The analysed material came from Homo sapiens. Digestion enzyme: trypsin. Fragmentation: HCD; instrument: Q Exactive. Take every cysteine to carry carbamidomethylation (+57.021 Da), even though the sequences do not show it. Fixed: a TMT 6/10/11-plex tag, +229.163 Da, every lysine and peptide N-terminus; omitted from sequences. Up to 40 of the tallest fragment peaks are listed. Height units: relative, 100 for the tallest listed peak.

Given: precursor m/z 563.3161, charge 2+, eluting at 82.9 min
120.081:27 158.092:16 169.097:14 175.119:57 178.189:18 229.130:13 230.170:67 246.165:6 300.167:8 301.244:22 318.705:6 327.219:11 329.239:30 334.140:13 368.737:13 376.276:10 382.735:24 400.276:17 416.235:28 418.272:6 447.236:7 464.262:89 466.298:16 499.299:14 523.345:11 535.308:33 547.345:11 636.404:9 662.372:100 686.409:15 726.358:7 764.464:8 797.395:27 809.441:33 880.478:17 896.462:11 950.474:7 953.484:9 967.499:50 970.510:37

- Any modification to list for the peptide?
  None.

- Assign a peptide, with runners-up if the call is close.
  VAFDFAAR (secure, 99%)

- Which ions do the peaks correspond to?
  662.372 = b4 | 464.262 = y4 | 230.170 = whole tag | 175.119 = y1 | 809.441 = b5 | 329.239 = b1 | 797.395 = y7 | 120.081 = imm(F) | 301.244 = a1 | 400.276 = b2 | 880.478 = b6 | 158.092 = y1-NH3 | 334.140 = int AFD | 229.130 = y2-NH3 | 547.345 = b3 | 300.167 = y3-NH3 | 726.358 = y6 | 447.236 = y4-NH3